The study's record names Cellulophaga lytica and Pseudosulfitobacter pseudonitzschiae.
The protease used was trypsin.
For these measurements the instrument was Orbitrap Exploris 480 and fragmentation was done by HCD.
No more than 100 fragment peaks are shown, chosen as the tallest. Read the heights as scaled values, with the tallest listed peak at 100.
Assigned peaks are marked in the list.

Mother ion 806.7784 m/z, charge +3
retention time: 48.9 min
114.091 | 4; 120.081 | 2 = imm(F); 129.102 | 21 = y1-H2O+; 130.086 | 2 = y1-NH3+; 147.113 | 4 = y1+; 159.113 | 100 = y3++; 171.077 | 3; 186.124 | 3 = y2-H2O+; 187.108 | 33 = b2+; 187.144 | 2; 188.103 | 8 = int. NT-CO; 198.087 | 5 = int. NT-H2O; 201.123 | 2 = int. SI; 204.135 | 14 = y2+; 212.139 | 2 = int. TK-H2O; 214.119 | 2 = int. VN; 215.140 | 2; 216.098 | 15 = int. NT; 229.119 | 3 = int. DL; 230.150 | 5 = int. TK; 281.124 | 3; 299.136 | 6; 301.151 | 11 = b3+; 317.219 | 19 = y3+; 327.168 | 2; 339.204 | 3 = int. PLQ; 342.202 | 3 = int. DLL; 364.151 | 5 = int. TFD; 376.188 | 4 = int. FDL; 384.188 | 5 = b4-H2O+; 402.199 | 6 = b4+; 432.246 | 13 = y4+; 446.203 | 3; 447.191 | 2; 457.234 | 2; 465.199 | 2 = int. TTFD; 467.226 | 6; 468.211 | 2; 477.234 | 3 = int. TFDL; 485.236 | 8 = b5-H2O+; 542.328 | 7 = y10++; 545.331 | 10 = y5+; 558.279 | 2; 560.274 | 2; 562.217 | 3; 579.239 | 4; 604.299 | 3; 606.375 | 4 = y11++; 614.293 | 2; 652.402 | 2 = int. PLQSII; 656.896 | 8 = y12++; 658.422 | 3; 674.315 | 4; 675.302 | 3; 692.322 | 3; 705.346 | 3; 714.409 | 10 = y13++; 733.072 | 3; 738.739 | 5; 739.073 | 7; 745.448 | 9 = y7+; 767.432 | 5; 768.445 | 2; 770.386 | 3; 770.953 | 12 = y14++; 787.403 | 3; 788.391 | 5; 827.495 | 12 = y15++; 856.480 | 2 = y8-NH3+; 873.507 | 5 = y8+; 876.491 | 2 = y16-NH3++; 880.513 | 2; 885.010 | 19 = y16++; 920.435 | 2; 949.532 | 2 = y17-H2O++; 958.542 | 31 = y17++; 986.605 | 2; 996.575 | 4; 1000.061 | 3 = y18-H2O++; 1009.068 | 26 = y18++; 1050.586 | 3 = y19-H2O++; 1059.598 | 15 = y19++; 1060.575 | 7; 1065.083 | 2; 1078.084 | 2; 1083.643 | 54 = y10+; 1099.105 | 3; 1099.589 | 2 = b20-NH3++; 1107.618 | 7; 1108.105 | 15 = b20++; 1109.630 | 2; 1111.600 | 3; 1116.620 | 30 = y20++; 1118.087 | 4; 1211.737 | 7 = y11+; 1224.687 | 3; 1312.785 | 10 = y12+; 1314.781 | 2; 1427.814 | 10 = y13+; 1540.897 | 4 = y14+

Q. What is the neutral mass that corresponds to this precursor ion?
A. From (m/z − 1.00728) × 3 we get 2417.313 Da.

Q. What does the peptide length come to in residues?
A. Residues: 22.

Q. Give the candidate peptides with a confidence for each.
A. SVNTTFDLLDTKPLQSIIDLGK [confident]

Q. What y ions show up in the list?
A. y1, y2, y3, y4, y5, y7, y8, y10, y11, y12, y13, y14, y15, y16, y17, y18, y19 and y20.

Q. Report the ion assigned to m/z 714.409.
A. m/z 714.409, ion y13++, the last 13 residues (DTKPLQSIIDLGK), charge 2+.

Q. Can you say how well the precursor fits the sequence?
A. The error is +3.3 ppm relative to the theoretical m/z of 806.7757.